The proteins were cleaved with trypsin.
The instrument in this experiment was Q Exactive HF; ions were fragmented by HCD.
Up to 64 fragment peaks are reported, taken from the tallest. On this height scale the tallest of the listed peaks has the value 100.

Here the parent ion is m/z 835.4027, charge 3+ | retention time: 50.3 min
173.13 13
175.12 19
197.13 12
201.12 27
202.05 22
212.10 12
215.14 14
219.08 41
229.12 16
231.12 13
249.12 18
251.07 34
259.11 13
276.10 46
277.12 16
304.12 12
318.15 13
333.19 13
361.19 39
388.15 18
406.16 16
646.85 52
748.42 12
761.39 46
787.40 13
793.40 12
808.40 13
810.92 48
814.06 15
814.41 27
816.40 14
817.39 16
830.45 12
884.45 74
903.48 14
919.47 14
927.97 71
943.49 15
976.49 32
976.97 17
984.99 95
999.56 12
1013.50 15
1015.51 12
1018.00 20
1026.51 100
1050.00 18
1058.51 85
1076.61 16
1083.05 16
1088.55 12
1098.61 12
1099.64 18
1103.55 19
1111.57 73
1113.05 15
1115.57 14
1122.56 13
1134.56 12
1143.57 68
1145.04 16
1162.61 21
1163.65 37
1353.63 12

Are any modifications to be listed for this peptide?
Yes, list oxidation on M2 and oxidation on M5.

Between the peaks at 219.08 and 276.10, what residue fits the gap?
They sit 57.02 apart, and that matches glycine (G) (residue mass 57.02).

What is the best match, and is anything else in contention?
AM[+15.9949]GIM[+15.9949]NSFVNDIFERIATEASR (99%)

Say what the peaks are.
175.12: y1
201.12: int(DI-CO)
212.10: b3-CH4SO
219.08: b2
229.12: int(DI)
249.12: int(FE-CO)
276.10: b3
277.12: int(FE)
318.15: int(M[+15.9949]GI)
333.19: y3
646.85: y11^2+
761.39: y13^2+
810.92: y14^2+
884.45: y15^2+
927.97: y16^2+
976.49: y17-NH3^2+
984.99: y17^2+
1015.51: y9-NH3
1026.51: y18-CH4SO^2+
1050.00: y18-NH3^2+
1058.51: y18^2+
1111.57: y20-CH4SO^2+
1134.56: y20-H2O^2+
1143.57: y20^2+